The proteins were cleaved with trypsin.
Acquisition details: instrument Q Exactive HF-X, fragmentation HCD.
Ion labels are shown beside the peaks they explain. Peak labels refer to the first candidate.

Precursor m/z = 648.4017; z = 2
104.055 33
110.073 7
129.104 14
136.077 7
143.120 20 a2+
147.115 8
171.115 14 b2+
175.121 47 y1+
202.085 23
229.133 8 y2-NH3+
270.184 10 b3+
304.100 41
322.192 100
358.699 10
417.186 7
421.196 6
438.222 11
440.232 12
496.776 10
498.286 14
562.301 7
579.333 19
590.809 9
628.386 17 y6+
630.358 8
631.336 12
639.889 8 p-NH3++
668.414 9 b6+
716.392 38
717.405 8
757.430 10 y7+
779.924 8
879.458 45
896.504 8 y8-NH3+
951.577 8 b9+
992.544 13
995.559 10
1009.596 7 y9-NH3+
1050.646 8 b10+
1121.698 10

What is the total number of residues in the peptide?
It contains 12 residues.

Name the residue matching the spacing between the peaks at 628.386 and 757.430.
Difference 129.044, in line with glutamate (E) (residue mass 129.043).

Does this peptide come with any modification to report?
No, none.

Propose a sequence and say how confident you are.
GIVLREPSVVAR, probability 99%

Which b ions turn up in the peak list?
b2, b3, b6, b9 and b10.

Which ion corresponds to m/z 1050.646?
m/z 1050.646 is assigned as b10+, that is, the first 10 residues (GIVLREPSVV), charge 1+.